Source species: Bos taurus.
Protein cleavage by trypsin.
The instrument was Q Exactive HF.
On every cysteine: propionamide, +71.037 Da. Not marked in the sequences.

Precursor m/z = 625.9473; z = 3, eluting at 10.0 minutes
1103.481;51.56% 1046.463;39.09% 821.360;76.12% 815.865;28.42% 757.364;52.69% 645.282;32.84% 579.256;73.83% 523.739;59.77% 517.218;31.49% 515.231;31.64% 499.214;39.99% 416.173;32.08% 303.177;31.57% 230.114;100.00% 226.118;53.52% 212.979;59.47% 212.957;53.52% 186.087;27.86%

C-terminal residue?
Arginine, R.

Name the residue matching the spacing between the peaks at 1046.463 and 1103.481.
Measured gap 57.018 versus residue mass 57.021: a match to glycine (G).

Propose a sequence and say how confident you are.
  TQESAQQGPQNQEM(ox)QR	0.99

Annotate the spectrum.
303.177 y2, 579.256 y4, 821.360 y6, 1046.463 y8, 523.739 y8^2, 1103.481 y9, 230.114 b2, 517.218 b5, 645.282 b6, 515.231 y8-NH3^2, 499.214 b5-H2O, 186.087 int(QG), 226.118 int(PQ)